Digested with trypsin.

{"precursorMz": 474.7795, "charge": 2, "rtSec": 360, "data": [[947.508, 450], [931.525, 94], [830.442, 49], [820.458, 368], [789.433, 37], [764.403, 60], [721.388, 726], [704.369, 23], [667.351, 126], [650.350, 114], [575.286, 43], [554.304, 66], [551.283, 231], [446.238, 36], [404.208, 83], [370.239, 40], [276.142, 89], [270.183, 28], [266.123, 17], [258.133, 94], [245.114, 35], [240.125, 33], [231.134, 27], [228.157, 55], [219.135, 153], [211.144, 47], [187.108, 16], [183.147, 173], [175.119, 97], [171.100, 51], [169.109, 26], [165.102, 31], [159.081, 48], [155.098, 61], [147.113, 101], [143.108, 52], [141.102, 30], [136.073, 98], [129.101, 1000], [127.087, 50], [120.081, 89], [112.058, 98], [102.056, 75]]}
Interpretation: KVAVFQEK - confident, 99%
PTMs: none | Intensity explained: 58% | Bond coverage: 6 of 7 | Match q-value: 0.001 | Residues whose order the peaks leave open: Q6-E7
Assignments: 129.101 y1-H2O, 721.388 y6, 820.458 y7, 551.283 y4, 650.350 y5, 147.113 y1, 276.142 y4++, 120.081 immonium F, 404.208 y3, 102.056 immonium E, 211.144 b2-NH3, 446.238 int(AVFQ), 270.183 int(VAV), 704.369 y6-NH3